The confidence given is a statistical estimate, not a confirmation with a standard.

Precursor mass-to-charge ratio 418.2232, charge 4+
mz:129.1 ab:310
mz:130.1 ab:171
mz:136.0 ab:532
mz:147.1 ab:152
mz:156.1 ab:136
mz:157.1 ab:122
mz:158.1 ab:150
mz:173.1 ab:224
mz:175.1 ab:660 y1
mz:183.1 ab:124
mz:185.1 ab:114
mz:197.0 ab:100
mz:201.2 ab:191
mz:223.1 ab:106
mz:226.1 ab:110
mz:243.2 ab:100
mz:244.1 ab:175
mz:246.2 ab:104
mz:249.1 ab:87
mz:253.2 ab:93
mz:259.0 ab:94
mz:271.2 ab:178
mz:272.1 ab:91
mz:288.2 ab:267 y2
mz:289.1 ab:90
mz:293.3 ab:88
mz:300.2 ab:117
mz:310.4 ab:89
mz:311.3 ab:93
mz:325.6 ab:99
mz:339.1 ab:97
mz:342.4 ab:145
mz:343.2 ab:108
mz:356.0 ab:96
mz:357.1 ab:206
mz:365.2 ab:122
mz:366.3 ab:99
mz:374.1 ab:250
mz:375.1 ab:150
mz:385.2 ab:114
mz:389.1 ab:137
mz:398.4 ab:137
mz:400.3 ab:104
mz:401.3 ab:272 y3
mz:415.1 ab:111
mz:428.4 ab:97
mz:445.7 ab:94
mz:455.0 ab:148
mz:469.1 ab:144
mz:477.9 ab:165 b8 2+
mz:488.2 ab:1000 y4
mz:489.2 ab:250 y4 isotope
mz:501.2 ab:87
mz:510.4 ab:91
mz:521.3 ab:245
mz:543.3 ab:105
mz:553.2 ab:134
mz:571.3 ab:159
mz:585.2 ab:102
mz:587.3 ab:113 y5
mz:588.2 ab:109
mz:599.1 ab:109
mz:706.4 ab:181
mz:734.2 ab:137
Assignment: GKEHM[Oxidation]IQNEVSILR
Confidence in the match: 99%
Elemental formula: C70H120N22O23S
Calculated mass: 1668.8617 Da
Error: +1.2 ppm
Share of listed intensity explained: 26%
Protein: Serine/threonine-protein kinase DCLK1 (Dclk1, O08875)
Position in protein: 121-134
Species: Rattus norvegicus
Precursor neutral mass: 1668.864 Da
Residues the ladder does not order: G1-N8

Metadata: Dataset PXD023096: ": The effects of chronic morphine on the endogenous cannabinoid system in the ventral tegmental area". The sample comes from Rattus norvegicus. Experimental condition: strain: Sprague Dawley; material: ventral tegmental area tissue; extract: RIPA lysate, SDS-PAGE in-gel trypsin digest. These spectra were measured on Orbitrap Fusion Lumos. Fragment m/z values are accurate only to about 0.5.